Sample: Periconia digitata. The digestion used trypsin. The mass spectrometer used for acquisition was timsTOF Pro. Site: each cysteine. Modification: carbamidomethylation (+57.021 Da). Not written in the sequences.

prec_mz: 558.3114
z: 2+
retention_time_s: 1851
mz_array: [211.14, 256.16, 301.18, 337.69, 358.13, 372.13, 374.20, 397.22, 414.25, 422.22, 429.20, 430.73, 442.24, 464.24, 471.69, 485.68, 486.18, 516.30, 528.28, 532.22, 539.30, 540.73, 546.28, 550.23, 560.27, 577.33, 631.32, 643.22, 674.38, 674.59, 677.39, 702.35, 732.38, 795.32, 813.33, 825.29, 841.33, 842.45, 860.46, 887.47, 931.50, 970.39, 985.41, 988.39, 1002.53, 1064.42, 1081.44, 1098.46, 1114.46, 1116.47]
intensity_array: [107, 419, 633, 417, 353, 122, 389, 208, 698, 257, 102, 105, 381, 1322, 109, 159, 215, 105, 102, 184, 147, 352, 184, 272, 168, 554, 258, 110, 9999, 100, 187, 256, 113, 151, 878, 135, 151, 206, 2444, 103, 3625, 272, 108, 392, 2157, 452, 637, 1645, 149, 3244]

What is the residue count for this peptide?
10 residues long.

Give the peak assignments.
301.18 is y3 +PGK; 464.24 is y4 +Y; 577.33 is y5 +I; 674.38 is y6 +P; 337.69 is y6^2; 860.46 is y7 +W; 430.73 is y7^2; 931.50 is y8 +A; 1002.53 is y9 +A; 256.16 is b3 +IAA; 442.24 is b4 +W; 539.30 is b5 +P; 422.22 is y7-17^2; 414.25 is a4; 211.14 is internal PI; 374.20 is internal PIY; 528.28 is internal PIYPG

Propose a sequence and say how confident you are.
IAAWPIYPGK [almost certain, 99%]

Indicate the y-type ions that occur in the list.
y3, y4, y5, y6, y7, y8 and y9.

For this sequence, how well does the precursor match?
Compared with the calculated m/z (558.3160), the error amounts to -8.3 ppm.

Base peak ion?
The signal at m/z 674.38 corresponds to y6, namely the last 6 residues (PIYPGK), charge 1+.

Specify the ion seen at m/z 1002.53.
The m/z 1002.53 peak is y9, meaning the last 9 residues (AAWPIYPGK), charge 1+.